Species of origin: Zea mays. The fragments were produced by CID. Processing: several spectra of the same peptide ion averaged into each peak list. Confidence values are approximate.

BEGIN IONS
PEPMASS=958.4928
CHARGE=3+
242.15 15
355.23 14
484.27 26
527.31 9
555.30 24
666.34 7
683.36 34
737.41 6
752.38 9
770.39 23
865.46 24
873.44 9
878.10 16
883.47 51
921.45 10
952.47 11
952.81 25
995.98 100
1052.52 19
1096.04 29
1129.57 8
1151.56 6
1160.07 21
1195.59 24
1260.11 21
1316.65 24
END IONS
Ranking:
- LQLEAQSIPNTTHPDVPVGGEESSVLR [90%]
Mods: none; Molecular formula: C123H201N35O44; Cleavages seen: 9 of 26
Assigned peaks:
m/z 1129.57: y11
m/z 995.98: y19^2
m/z 1052.52: y20^2
m/z 1096.04: y21^2
m/z 1160.07: y22^2
m/z 1260.11: y24^2
m/z 1316.65: y25^2
m/z 878.10: y25^3
m/z 242.15: b2
m/z 355.23: b3
m/z 484.27: b4
m/z 555.30: b5
m/z 683.36: b6
m/z 770.39: b7
m/z 883.47: b8
m/z 921.45: b17^2
m/z 1151.56: y22-NH3^2
m/z 666.34: b6-NH3
m/z 752.38: b7-H2O
m/z 865.46: b8-H2O
m/z 527.31: a5
m/z 952.47: precursor-H2O^3
m/z 952.81: precursor-NH3^3